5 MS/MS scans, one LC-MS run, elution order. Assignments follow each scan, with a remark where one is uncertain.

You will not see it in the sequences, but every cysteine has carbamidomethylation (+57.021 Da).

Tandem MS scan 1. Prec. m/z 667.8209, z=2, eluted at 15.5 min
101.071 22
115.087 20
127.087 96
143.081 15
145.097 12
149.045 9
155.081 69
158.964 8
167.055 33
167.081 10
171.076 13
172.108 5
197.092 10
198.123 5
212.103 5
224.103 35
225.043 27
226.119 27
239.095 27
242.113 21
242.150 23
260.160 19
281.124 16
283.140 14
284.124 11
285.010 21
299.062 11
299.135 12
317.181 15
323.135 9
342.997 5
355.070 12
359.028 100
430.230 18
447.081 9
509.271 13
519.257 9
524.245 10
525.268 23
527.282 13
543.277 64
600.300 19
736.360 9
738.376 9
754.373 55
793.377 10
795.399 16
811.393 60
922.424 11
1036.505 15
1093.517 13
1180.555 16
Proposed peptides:
  GPSGPQGP[+15.9949]GGPP[+15.9949]GP[+15.9949]K	0.40
  GPSGPQGPGGP[+15.9949]P[+15.9949]GP[+15.9949]K	0.35
Localization is not certain.
Explained peaks for the leading candidate: 260.160 y2 | 317.181 y3 | 430.230 y4 | 527.282 y5 | 754.373 y8 | 811.393 y9 | 1036.505 y11 | 1093.517 y12 | 1180.555 y13 | 155.081 b2 | 242.113 b3 | 299.135 b4 | 524.245 b6 | 242.150 y2-H2O | 922.424 y10-NH3 | 224.103 b3-H2O | 281.124 b4-H2O | 127.087 a2 | 143.081 int GP[+15.9949]-CO | 171.076 int GP[+15.9949] | 198.123 int PQ-CO | 212.103 int GGP | 226.119 int PQ | 283.140 int GPQ | 284.124 int P[+15.9949]GP[+15.9949] | 101.071 Imm-Q

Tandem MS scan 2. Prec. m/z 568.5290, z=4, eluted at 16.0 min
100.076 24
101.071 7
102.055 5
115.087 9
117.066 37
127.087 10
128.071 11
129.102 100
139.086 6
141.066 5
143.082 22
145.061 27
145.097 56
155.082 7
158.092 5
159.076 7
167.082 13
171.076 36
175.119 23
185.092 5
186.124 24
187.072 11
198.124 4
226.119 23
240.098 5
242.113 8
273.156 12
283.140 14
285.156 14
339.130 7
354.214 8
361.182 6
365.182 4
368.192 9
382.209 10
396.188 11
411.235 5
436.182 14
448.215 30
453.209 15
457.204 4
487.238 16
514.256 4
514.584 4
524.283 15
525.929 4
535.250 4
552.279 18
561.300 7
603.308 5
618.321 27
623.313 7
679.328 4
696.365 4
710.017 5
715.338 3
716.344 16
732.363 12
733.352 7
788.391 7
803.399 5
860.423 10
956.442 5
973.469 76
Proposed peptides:
  GSP[+15.9949]GP[+15.9949]QGVKGESGKP[+15.9949]GANGLSGER	0.55
Explained peaks: 175.119 y1 | 361.182 y3 | 448.215 y4 | 561.300 y5 | 618.321 y6 | 732.363 y7 | 803.399 y8 | 860.423 y9 | 973.469 y10 | 487.238 y10^2 | 623.313 y13^2 | 716.344 y15^2 | 145.061 b2 | 158.092 y1-NH3 | 715.338 y7-NH3 | 956.442 y10-NH3 | 679.328 y14-NH3^2 | 240.098 b3-H2O | 117.066 a2 | 242.113 int P[+15.9949]GA | 273.156 int SGK | 285.156 int QGV | 101.071 Imm-Q | 102.055 Imm-E

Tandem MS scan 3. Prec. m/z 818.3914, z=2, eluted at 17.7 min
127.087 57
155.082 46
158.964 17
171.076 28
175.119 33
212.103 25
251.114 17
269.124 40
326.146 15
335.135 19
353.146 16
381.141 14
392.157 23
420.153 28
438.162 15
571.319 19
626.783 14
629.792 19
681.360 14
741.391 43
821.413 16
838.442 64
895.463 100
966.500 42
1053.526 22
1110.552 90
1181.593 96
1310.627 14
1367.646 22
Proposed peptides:
  GPNGEAGSAGPP[+15.9949]GP[+15.9949]P[+15.9949]GLR	0.70
Explained peaks: 175.119 y1 | 571.319 y5 | 741.391 y7 | 838.442 y8 | 895.463 y9 | 966.500 y10 | 1053.526 y11 | 1110.552 y12 | 1181.593 y13 | 1310.627 y14 | 1367.646 y15 | 155.082 b2 | 269.124 b3 | 326.146 b4 | 821.413 y8-NH3 | 251.114 b3-H2O | 438.162 b5-NH3 | 127.087 a2 | 171.076 int P[+15.9949]G | 212.103 int PN

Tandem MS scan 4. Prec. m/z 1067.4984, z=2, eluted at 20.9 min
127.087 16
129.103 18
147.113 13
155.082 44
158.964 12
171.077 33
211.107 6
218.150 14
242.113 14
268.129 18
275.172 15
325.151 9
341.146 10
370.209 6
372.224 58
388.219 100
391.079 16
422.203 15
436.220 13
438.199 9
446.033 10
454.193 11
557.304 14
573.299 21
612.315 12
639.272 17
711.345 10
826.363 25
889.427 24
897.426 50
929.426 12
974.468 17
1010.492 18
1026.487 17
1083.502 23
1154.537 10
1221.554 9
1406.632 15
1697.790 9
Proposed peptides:
  GEPGPP[+15.9949]GPAGFAGPP[+15.9949]GADGQP[+15.9949]GAK	0.65
Explained peaks: 147.113 y1 | 218.150 y2 | 275.172 y3 | 388.219 y4 | 573.299 y6 | 929.426 y10 | 1026.487 y11 | 1083.502 y12 | 1154.537 y13 | 897.426 y20^2 | 974.468 y22^2 | 341.146 b4 | 438.199 b5 | 129.103 y1-H2O | 370.209 y4-H2O | 127.087 int PG-CO | 155.082 int PG | 171.077 int P[+15.9949]G | 211.107 int PP[+15.9949] | 242.113 int QP[+15.9949] | 268.129 int GPP[+15.9949] | 325.151 int GPP[+15.9949]G | 422.203 int PGPP[+15.9949]G | 436.220 int PP[+15.9949]GPA | 454.193 int PP[+15.9949]GAD

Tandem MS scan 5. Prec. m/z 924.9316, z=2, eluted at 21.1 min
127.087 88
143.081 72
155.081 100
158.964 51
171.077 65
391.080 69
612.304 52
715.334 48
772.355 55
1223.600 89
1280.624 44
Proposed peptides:
  GPP[+15.9949]GPM[+15.9949]GPP[+15.9949]GLAGPP[+15.9949]GESGR	0.10
  GP[+15.9949]P[+15.9949]GPMGPP[+15.9949]GLAGPP[+15.9949]GESGR	0.10
  GPP[+15.9949]GP[+15.9949]MGPP[+15.9949]GLAGPP[+15.9949]GESGR	0.10
Localization is not certain.
Explained peaks for the leading candidate: 715.334 y7 | 772.355 y8 | 1223.600 y13 | 612.304 y13^2 | 1280.624 y14 | 155.081 b2 | 127.087 a2 | 143.081 int P[+15.9949]G-CO | 171.077 int P[+15.9949]G

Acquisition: The origin of the sample is Homo sapiens. Laser capture microdissection of IFM or fascicle from 8 µm longitudinal sections, in-solution tryptic digestion, nanoLC (Ultimate 3000) on Q Exactive Orbitrap MS/MS. Sample conditions: material: anterior tibialis tendon; extract: interfascicular matrix (laser capture). The enzyme used for digestion was trypsin. MS instrument: Q Exactive.